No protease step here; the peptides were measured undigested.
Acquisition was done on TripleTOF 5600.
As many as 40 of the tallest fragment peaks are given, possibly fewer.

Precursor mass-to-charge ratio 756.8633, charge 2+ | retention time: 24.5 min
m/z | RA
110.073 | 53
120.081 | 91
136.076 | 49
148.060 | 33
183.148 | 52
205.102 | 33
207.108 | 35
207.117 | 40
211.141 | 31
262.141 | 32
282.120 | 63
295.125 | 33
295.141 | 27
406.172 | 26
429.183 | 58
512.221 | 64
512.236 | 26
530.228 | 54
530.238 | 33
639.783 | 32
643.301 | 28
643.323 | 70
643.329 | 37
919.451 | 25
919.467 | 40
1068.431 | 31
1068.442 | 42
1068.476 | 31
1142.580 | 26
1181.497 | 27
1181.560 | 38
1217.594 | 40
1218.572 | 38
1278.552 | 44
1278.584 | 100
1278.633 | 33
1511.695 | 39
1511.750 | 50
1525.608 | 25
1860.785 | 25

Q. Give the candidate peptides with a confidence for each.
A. SGHFTIIYNQGFE (very high, 99%)

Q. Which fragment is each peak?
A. 120.081 immonium F, 643.323 b6, 512.221 b5-H2O, 282.120 b3, 429.183 b4, 110.073 immonium H, 136.076 immonium Y, 919.467 b8, 1218.572 b11, 295.125 y2, 530.238 b5, 148.060 y1, 406.172 int(YNQ)